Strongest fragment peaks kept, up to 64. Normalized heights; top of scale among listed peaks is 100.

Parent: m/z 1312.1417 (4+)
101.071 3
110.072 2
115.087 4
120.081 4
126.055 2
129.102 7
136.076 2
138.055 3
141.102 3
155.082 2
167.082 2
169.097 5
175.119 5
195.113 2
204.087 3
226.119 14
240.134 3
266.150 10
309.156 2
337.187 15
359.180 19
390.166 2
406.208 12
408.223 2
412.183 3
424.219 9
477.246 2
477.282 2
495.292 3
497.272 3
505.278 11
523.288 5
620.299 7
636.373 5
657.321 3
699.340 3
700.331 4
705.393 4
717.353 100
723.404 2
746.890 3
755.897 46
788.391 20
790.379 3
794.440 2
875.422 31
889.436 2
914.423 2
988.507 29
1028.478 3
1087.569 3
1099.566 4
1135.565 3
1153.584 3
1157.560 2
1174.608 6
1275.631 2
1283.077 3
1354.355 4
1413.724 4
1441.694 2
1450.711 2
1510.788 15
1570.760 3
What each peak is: none
Leading candidate: unassigned

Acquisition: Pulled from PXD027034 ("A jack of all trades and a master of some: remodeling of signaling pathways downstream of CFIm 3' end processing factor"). This one is from Homo sapiens. The sample: material: cultured cells (cell line). Mass spectrometer: Q Exactive HF.